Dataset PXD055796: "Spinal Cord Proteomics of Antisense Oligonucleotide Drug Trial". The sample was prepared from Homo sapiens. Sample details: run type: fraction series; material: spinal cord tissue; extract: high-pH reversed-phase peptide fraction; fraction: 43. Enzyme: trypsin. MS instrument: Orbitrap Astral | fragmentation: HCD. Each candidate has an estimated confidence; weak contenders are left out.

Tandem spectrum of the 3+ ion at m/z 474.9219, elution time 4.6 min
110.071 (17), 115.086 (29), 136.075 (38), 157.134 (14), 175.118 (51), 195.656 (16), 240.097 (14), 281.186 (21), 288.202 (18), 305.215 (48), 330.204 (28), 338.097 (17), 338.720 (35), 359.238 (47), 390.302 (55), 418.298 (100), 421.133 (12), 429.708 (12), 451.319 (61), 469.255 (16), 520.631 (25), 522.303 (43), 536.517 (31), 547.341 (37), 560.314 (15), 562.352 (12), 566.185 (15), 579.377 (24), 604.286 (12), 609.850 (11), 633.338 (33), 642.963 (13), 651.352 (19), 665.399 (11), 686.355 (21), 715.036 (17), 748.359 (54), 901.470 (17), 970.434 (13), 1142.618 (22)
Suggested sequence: [TMTpro]-LEQD[Dehydrated]EYALR
Match confidence: 0.75
Could also be: [TMTpro]-LEQDE[Dehydrated]YALR (confidence 0.15)
The fragments leave the site open.
Source protein: Trifunctional enzyme subunit beta, mitochondrial (HADHB, P55084)
Measured neutral mass: 1421.744 Da
Assigned peaks (best match): 175.118 = y1+; 288.202 = y2+; 359.238 = y3+; 522.303 = y4+; 651.352 = y5+; 748.359 = y6+; 418.298 = b1+; 547.341 = b2+; 901.470 = b5+; 633.338 = y5-H2O+; 429.708 = y7-H2O++; 390.302 = a1+; 469.255 = p-NH3+++; 136.075 = Imm-Y; 305.215 = cleaved tag